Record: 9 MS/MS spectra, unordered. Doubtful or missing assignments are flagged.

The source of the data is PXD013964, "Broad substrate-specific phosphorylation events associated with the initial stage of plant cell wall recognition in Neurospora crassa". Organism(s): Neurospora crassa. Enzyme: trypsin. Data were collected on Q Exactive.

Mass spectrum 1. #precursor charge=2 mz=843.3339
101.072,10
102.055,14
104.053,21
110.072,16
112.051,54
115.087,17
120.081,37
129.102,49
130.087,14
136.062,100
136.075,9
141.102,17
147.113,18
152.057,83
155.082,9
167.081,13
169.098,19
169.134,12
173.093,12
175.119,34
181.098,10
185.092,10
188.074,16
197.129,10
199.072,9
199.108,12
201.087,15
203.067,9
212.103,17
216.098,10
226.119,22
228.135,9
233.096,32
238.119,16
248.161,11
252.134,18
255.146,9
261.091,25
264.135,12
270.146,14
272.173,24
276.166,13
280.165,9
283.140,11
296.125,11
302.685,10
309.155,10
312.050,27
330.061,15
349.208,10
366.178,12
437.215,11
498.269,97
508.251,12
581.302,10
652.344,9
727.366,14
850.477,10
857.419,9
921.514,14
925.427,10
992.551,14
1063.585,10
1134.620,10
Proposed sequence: MESDSLS[+79.9663]ESGSFTTK (55%); alternatively MESDS[+79.9663]LSESGSFTTK (25%); alternatively MES[+79.9663]DSLSESGSFTTK (5%)
The fragments leave the site open.
Observed mass: 1684.653 Da
Peaks accounted for, taking the likeliest candidate:
* 102.06 = imm E
* 104.05 = imm M
* 120.08 = imm F
* 129.10 = y1-H2O
* 130.09 = y1-NH3
* 147.11 = y1
* 233.10 = a2
* 248.16 = y2
* 261.09 = b2
* 349.21 = y3
* 727.37 = y7
* 925.43 = y9-H3PO4

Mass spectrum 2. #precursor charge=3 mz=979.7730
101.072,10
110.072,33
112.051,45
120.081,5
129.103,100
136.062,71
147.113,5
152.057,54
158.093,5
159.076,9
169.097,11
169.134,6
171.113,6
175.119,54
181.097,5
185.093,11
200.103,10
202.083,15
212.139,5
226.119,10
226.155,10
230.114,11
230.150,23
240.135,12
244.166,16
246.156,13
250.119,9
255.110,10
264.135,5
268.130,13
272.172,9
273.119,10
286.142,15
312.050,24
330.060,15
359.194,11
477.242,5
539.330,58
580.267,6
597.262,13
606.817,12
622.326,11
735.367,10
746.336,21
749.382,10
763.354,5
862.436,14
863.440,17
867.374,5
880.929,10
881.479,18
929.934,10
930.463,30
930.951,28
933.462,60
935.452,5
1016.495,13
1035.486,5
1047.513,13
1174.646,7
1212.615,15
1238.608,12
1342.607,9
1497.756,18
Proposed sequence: TKEGNTDPSSTSHPTSPVT[+79.9663]PTSASSLDR (90%)
Error: -2.2 ppm; Bonds covered: 7 of 27; Observed mass: 2936.297 Da
Peaks accounted for:
* 110.07 = imm H
* 158.09 = y1-NH3
* 175.12 = y1
* 212.14 = b2-H2O
* 230.15 = b2
* 268.13 = internal PTS-H2O
* 273.12 = y2-NH3
* 286.14 = internal PTS
* 359.19 = b3
* 597.26 = internal PSSTSH
* 606.82 = y12-H3PO4++
* 735.37 = y7
* 746.34 = b7
* 749.38 = y15-H3PO4++
* 933.46 = y9
* 1016.50 = y10-H3PO4
* 1047.51 = y21-H3PO4++
* 1212.62 = y12-H3PO4
* 1342.61 = b13
* 1497.76 = y15-H3PO4

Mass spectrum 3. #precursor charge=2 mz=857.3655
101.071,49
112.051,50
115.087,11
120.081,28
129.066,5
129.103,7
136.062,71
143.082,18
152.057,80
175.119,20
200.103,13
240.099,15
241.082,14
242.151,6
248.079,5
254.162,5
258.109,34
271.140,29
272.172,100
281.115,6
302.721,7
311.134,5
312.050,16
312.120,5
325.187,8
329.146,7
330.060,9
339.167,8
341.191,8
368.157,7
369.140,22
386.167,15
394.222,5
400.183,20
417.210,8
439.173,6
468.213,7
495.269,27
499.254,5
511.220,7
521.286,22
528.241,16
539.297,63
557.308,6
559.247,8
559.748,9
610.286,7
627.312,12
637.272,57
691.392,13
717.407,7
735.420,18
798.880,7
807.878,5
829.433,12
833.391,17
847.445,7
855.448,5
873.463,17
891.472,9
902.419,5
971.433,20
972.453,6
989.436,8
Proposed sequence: AAQEQVSS[+79.9663]PVPTS[+79.9663]PR (85%); alternatively AAQEQVS[+79.9663]SPVPTS[+79.9663]PR (15%)
The fragments leave the site open.
Error: -0.4 ppm; Bonds covered: 10 of 14; Observed mass: 1712.716 Da
Peaks accounted for, taking the likeliest candidate:
* 101.07 = imm Q
* 115.09 = a2
* 143.08 = b2
* 175.12 = y1
* 254.16 = y2-H2O
* 271.14 = b3
* 272.17 = y2
* 311.13 = internal AQE-H2O
* 329.15 = internal AQE
* 341.19 = y3-H3PO4
* 368.16 = internal QEQ-H2O
* 386.17 = internal QEQ
* 400.18 = b4
* 439.17 = y3
* 511.22 = b5-NH3
* 528.24 = b5
* 539.30 = y5-H3PO4
* 610.29 = b6-NH3
* 627.31 = b6
* 637.27 = y5
* 735.42 = y7-H3PO4
* 833.39 = y7
* 902.42 = y8-H3PO4

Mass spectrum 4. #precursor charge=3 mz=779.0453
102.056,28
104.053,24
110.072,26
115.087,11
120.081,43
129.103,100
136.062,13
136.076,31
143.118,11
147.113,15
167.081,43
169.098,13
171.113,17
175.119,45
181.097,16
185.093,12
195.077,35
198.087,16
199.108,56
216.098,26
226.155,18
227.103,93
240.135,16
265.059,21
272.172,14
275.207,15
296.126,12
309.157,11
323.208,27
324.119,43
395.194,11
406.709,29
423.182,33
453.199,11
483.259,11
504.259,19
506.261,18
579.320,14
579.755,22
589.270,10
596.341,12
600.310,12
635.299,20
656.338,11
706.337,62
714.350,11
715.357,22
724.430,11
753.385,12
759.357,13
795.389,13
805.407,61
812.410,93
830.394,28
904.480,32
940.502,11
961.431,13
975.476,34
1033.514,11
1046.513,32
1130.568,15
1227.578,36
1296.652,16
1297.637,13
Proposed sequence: VRS[+79.9663]PPAAAMNTIAYPPNPMTR (90%)
Error: +5.4 ppm; Bonds covered: 9 of 20; Observed mass: 2334.114 Da
Peaks accounted for:
* 104.05 = imm M
* 120.08 = b2-NH3++
* 136.08 = imm Y
* 175.12 = y1
* 240.14 = internal PAA
* 309.16 = internal PPN
* 406.71 = y7++
* 504.26 = y4
* 579.76 = b11-H2O++
* 715.36 = y6
* 759.36 = b7
* 795.39 = y7-NH3
* 812.41 = y7
* 830.39 = b8
* 961.43 = b9
* 975.48 = y8
* 1046.51 = y9

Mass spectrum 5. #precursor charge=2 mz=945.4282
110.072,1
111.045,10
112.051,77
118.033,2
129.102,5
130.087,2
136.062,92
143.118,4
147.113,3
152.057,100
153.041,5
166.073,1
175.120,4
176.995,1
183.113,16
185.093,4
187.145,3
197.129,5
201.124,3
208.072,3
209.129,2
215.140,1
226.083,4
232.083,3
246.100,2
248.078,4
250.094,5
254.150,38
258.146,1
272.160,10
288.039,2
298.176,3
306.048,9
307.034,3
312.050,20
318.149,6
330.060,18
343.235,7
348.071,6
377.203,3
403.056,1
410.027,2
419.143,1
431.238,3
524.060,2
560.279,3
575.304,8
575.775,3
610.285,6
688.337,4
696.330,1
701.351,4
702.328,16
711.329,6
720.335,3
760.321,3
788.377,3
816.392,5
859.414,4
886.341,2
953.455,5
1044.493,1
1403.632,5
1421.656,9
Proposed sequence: VTAVPSSS[+79.9663]QHQQEQQR (80%); alternatively VTAVPS[+79.9663]SSQHQQEQQR (15%); alternatively VTAVPSS[+79.9663]SQHQQEQQR (5%)
The fragments leave the site open.
Observed mass: 1888.842 Da
Peaks accounted for, taking the likeliest candidate:
* 110.07 = imm H
* 175.12 = y1
* 183.11 = b2-H2O
* 201.12 = b2
* 254.15 = b3-H2O
* 272.16 = b3
* 431.24 = y3
* 560.28 = y4
* 575.78 = y9-H3PO4++
* 688.34 = y5
* 711.33 = y12-H3PO4++
* 760.32 = y12++
* 816.39 = y6
* 953.46 = y7
* 1421.66 = y12-H3PO4

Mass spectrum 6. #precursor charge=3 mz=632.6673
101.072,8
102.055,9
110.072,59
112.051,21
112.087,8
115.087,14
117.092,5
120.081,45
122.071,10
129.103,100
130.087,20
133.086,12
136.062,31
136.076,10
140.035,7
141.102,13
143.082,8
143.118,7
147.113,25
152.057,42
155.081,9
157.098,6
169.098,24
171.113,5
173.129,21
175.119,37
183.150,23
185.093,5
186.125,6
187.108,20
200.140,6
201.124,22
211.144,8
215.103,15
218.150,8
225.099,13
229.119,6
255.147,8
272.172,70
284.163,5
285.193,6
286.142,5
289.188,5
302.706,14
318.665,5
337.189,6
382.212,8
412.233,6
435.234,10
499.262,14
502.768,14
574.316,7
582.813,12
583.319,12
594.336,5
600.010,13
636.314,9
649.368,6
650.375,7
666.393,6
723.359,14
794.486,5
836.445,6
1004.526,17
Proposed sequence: KGVNGPIKPALSHSAS[+79.9663]PR (95%); alternatively KGVNGPIKPALSHS[+79.9663]ASPR (5%)
The fragments leave the site open.
Error: +1.2 ppm; Bonds covered: 7 of 17; Observed mass: 1894.980 Da
Peaks accounted for, taking the likeliest candidate:
* 110.07 = imm H
* 112.09 = imm R-NH3
* 169.10 = b2-NH3
* 175.12 = y1
* 186.13 = b2
* 255.15 = y2-NH3
* 272.17 = y2
* 285.19 = b3
* 318.67 = y6-H3PO4++
* 382.21 = b4-NH3
* 412.23 = y4-H3PO4
* 499.26 = y5-H3PO4
* 502.77 = y10-H3PO4++
* 600.01 = precursor-H3PO4+++
* 636.31 = y6-H3PO4
* 649.37 = b7-NH3
* 650.38 = b13++
* 666.39 = b7
* 723.36 = y7-H3PO4
* 794.49 = b8
* 836.45 = y8-H3PO4
* 1004.53 = y10-H3PO4

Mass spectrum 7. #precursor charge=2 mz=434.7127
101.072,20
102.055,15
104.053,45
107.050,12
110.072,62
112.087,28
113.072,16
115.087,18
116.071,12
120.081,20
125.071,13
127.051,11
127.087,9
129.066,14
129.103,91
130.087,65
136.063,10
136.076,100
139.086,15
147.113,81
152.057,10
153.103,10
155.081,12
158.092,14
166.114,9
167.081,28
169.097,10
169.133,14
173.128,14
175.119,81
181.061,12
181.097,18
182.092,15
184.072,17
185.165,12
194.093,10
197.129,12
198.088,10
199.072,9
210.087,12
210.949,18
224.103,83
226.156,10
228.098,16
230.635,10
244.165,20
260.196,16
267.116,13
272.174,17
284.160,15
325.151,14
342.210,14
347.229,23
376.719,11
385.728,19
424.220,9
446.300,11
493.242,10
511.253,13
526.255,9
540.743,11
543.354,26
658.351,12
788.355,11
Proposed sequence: SGT[+79.9663]PVSLK (60%); alternatively S[+79.9663]GTPVSLK (40%)
The fragments leave the site open.
Observed mass: 867.411 Da
Peaks accounted for, taking the likeliest candidate:
* 127.05 = b2-H2O
* 129.10 = y1-H2O
* 130.09 = y1-NH3
* 147.11 = y1
* 228.10 = b3-H3PO4
* 260.20 = y2
* 272.17 = y5++
* 284.16 = internal PVS
* 325.15 = b4-H3PO4
* 342.21 = y7-H3PO4++
* 347.23 = y3
* 385.73 = precursor-H3PO4++
* 424.22 = b5-H3PO4
* 446.30 = y4
* 511.25 = b6-H3PO4
* 543.35 = y5

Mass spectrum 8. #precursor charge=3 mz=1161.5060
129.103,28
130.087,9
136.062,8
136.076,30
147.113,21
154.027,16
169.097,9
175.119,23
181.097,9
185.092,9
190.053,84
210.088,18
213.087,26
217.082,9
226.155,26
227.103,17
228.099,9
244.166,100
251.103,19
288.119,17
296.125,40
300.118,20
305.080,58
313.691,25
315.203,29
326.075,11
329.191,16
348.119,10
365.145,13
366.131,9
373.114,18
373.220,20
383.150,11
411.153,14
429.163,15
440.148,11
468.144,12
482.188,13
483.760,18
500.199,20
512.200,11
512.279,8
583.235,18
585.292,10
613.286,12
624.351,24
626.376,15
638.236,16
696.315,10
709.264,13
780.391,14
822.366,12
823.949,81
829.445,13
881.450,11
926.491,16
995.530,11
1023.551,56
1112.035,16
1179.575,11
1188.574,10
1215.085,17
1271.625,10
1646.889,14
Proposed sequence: GST[+79.9663]PDSEALAS[+79.9663]SDDEVDPLRQEPPPTSTQAPK (30%); alternatively GST[+79.9663]PDSEALASS[+79.9663]DDEVDPLRQEPPPTSTQAPK (25%); alternatively GS[+79.9663]TPDSEALAS[+79.9663]SDDEVDPLRQEPPPTSTQAPK (15%); alternatively GS[+79.9663]TPDSEALASS[+79.9663]DDEVDPLRQEPPPTSTQAPK (10%); alternatively none of these (20%)
The fragments leave the site open.
Observed mass: 3481.496 Da
Peaks accounted for, taking the likeliest candidate:
* 129.10 = y1-H2O
* 130.09 = y1-NH3
* 147.11 = y1
* 226.16 = y2-H2O
* 228.10 = b3-H3PO4
* 244.17 = y2
* 288.12 = internal SEA
* 300.12 = internal PDS
* 315.20 = y3
* 326.08 = b3
* 429.16 = internal PDSE
* 500.20 = internal PDSEA
* 512.28 = y10++
* 613.29 = internal PDSEAL
* 624.35 = internal PLRQE
* 823.95 = y15++
* 829.45 = y8
* 926.49 = y9
* 1023.55 = y10
* 1188.57 = y22-H3PO4++
* 1646.89 = y15

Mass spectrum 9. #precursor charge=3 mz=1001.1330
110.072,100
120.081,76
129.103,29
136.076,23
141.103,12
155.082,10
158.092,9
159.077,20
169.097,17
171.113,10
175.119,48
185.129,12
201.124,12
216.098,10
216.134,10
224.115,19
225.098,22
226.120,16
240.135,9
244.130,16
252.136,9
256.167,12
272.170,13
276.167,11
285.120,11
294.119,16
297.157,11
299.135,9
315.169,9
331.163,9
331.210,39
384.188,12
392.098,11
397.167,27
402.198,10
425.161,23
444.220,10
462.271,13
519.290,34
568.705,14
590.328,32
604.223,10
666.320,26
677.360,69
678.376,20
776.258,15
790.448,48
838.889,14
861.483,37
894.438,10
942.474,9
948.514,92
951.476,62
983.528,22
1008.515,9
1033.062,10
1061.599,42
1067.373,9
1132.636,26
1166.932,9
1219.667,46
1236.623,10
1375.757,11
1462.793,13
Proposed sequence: SHS[+79.9663]PSAESGFSAASGVSGVSAISAISAGSVTR (95%)
Error: -1.8 ppm; Bonds covered: 17 of 31; Observed mass: 3000.377 Da
Peaks accounted for:
* 110.07 = imm H
* 120.08 = imm F
* 158.09 = y1-NH3
* 159.08 = internal SA
* 175.12 = y1
* 185.13 = internal AI
* 201.12 = internal IS
* 216.10 = internal ASG
* 225.10 = b2
* 226.12 = internal SGV-H2O
* 244.13 = internal SGV
* 276.17 = y2
* 294.12 = b3-H3PO4
* 315.17 = internal ASGV
* 331.16 = internal SGVS
* 392.10 = b3
* 462.27 = y4
* 519.29 = y5
* 568.71 = b11-H2O++
* 590.33 = y6
* 604.22 = b12-H2O++
* 677.36 = y7
* 776.26 = b7
* 790.45 = y8
* 861.48 = y9
* 948.51 = y10
* 1061.60 = y11
* 1132.64 = y12
* 1219.67 = y13
* 1375.76 = y15
* 1462.79 = y16